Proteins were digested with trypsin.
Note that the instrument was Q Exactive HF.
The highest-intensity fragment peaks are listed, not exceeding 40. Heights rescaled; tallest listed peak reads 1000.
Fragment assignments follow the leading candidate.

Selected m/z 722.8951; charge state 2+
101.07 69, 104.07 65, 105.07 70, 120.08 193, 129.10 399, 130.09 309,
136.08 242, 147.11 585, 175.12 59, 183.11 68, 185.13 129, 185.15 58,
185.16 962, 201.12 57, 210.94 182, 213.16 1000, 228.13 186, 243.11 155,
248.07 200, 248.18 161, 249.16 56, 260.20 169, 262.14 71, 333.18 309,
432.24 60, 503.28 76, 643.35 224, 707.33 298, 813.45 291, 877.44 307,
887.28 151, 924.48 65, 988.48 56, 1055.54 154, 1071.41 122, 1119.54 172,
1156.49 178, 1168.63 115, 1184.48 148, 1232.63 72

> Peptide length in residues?
Residues: 14.

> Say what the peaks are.
y1 at 147.11 | y2 at 262.14 | y3 at 333.18 | y4 at 432.24 | y5 at 503.28 | y7 at 707.33 | y9 at 877.44 | y11 at 1119.54 | y12 at 1232.63 | b2 at 213.16 | y1-H2O at 129.10 | y1-NH3 at 130.09 | y9-CH4SO at 813.45 | y10-NH3 at 988.48 | y11-CH4SO at 1055.54 | y12-CH4SO at 1168.63 | a2 at 185.16 | IN internal at 228.13 | NQ internal at 243.11 | immonium Q at 101.07

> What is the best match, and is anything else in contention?
IVINQGLGM(ox)AVADK (firm, 99%)

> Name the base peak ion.
At m/z 213.16 the ion is b2, which denotes the first 2 residues (IV), charge 1+.

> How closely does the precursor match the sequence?
The deviation from the calculated m/z of 722.8951 is +0.1 ppm.